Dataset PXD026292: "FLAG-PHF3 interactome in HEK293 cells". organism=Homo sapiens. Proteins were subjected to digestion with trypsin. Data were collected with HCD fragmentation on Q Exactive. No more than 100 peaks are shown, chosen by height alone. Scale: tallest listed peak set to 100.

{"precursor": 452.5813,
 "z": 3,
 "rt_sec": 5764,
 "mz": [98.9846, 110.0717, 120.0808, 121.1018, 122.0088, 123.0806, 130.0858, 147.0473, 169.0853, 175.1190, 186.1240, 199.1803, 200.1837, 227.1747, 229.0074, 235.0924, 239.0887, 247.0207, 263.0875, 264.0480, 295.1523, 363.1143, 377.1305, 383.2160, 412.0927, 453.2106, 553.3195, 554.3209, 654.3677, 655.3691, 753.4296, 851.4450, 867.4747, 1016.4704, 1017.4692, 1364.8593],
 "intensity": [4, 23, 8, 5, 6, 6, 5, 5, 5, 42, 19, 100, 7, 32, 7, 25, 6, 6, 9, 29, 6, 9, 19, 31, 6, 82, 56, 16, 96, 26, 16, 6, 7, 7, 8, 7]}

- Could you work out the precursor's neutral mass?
  (m/z − 1.00728) × 3 = 1354.722 Da.

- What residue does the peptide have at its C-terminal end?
  R, arginine.

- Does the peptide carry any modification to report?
  Yes. What should be reported: methylthio (MMTS) blocking on C4.

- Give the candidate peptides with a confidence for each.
  * LIIC(+45.99)NVTGIAHR (confidence 99%)

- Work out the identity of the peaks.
  a2 199.18, y6 654.37, y5 553.32, y1 175.12, b2 227.17, y3 383.22, int(C(+45.99)N) 264.05, y6 iso1 655.37, int(IC(+45.99)-CO) 235.09, immonium H 110.07, int(IC(+45.99)N) 377.13, y5 iso1 554.32, y7 753.43, int(IC(+45.99)) 263.09, int(C(+45.99)NV) 363.11, y9 iso1 1017.47, y8 867.47, a2 iso1 200.18, y9 1016.47, y2-NH3 295.15

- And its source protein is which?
  Transcription elongation factor SPT6 (SUPT6H, Q7KZ85), residues 1166 to 1177.

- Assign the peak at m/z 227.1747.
  That's b2 at m/z 227.1747, in other words the first 2 residues (LI), charge 1+.

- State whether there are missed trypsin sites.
  No.

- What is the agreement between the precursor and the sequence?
  Calculated m/z: 452.5811; error: +0.5 ppm.